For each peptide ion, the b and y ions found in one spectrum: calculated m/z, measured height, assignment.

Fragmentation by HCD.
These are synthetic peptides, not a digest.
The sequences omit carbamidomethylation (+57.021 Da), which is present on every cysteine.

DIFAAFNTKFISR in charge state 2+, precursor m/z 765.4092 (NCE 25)
175.119=0.04 y(1); 229.118=0.21 b(2); 262.151=0.11 y(2); 375.235=0.08 y(3); 376.187=0.31 b(3);
447.224=0.31 b(4); 506.782=0.07 y(8)^2; 518.261=0.25 b(5); 522.303=0.20 y(4); 542.301=0.18 y(9)^2;
577.819=0.31 y(10)^2; 650.398=0.08 y(5); 651.354=1.00 y(11)^2; 665.329=0.08 b(6); 707.896=0.24 y(12)^2;
751.446=0.15 y(6); 865.489=0.31 y(7); 880.420=0.06 b(8); 1012.557=0.58 y(8); 1083.595=0.49 y(9);
1154.632=0.30 y(10); 1268.667=0.07 b(11); 1301.700=0.13 y(11); 1355.699=0.02 b(12)

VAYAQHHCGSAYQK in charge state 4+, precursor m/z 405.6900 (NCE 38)
147.113=1.00 y(1); 171.113=0.33 b(2); 275.171=0.44 y(2); 363.163=0.12 y(9)^3; 404.198=0.08 b(7)^2;
405.213=0.16 b(4); 438.235=0.41 y(3); 475.711=0.26 y(8)^2; 509.272=0.21 y(4); 512.725=0.05 b(9)^2;
544.241=0.28 y(9)^2; 596.304=0.15 y(5); 643.788=0.25 y(11)^2; 653.325=0.25 y(6); 725.320=0.08 y(12)^2;
813.356=0.49 y(7); 950.415=0.40 y(8); 1087.474=0.11 y(9)

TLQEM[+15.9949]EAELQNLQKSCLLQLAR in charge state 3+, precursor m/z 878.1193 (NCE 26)
175.119=0.11 y(1); 215.139=0.44 b(2); 246.156=0.07 y(2); 343.198=0.26 b(3); 359.240=0.08 y(3);
437.252=0.01 y(7)^2; 472.240=0.13 b(4); 480.768=0.01 y(8)^2; 487.299=0.15 y(4); 544.816=0.15 y(9)^2;
600.383=0.12 y(5); 608.845=0.10 y(10)^2; 619.276=0.07 b(5); 665.387=0.09 y(11)^2; 713.467=0.08 y(6);
722.409=0.24 y(12)^2; 748.318=0.06 b(6); 786.438=0.26 y(13)^2; 819.355=0.05 b(7); 842.980=0.51 y(14)^2;
873.497=0.11 y(7); 880.430=0.02 b(15)^2; 907.501=0.48 y(15)^2; 943.020=0.65 y(16)^2; 948.398=0.06 b(8);
960.530=0.25 y(8); 1007.541=0.55 y(17)^2; 1061.482=0.03 b(9); 1073.530=0.01 b(18)^2; 1081.059=0.57 y(18)^2;
1088.625=0.10 y(9); 1137.559=0.09 b(19)^2; 1145.580=1.00 y(19)^2; 1189.541=0.01 b(10); 1194.101=0.01 b(20)^2;
1209.609=0.64 y(20)^2; 1216.683=0.08 y(10); 1303.583=0.01 b(11); 1329.767=0.02 y(11); 1416.667=0.02 b(12);
1443.810=0.03 y(12); 1571.869=0.02 y(13); 1684.953=0.01 y(14)

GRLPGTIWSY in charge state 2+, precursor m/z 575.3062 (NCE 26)
182.081=0.33 y(1); 214.130=0.03 b(2); 269.113=0.80 y(2); 291.672=0.01 b(6)^2; 327.214=0.09 b(3);
348.214=0.04 b(7)^2; 424.267=0.01 b(4); 441.253=0.28 b(8)^2; 455.193=0.27 y(3); 481.288=0.02 b(5);
484.769=0.39 b(9)^2; 568.277=0.01 y(4); 582.336=0.11 b(6); 695.420=1.00 b(7); 823.398=0.08 y(7);
881.499=0.87 b(8); 936.483=0.01 y(8); 968.531=0.28 b(9)

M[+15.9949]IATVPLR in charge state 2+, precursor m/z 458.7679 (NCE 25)
175.119=0.03 y(1); 261.127=0.30 b(2); 288.203=0.01 y(2); 332.164=0.20 b(3); 385.250=0.25 y(7)^2;
385.256=0.25 y(3); 433.212=0.03 b(4); 484.324=0.09 y(4); 532.280=0.01 b(5); 585.372=0.40 y(5);
656.409=1.00 y(6); 769.493=0.07 y(7)